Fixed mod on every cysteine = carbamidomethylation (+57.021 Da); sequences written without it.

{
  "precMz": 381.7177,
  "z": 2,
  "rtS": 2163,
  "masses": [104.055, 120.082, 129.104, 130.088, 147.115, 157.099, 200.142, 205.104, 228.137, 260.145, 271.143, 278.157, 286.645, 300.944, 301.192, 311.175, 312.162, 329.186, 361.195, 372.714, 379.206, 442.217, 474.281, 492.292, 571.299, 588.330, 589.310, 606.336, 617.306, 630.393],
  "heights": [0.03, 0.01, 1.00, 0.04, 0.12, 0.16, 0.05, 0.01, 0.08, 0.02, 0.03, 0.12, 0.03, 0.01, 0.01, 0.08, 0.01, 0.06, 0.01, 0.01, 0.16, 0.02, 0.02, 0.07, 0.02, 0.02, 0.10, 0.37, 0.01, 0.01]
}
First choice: GVNLTMK
P(correct): 99%
Competing matches: none
Molecular formula: C32H59N9O10S
Precursor mass error: +13.5 ppm
Explained intensity: 95%
Protein match: Fe-S cluster assembly ATPase SufC (sufC, A0A2R8A2W2)
Position in protein: 21-27
Taxon: Carnobacterium divergens
Precursor neutral mass: 761.421 Da
Peak annotations: 147.115 y1, 278.157 y2, 379.206 y3, 492.292 y4, 606.336 y5, 157.099 b2, 271.143 b3, 130.088 y1-NH3, 260.145 y2-H2O, 361.195 y3-H2O, 474.281 y4-H2O, 588.330 y5-H2O, 589.310 y5-NH3, 129.104 a2, 372.714 precursor-H2O 2+, 200.142 int NL-CO, 228.137 int NL, 311.175 int NLT-H2O, 329.186 int NLT, 104.055 imm(M)

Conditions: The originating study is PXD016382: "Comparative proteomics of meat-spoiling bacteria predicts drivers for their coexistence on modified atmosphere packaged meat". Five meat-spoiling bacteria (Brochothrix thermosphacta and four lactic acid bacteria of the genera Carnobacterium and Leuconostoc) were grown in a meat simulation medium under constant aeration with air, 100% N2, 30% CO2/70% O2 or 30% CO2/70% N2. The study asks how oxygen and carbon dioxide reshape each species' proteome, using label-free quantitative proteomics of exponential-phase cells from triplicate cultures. Experimental condition: material: bacterial cells; medium: meat simulation medium; time: exponential growth phase. Digested with trypsin. Note that the data were acquired on Q Exactive HF-X with HCD fragmentation.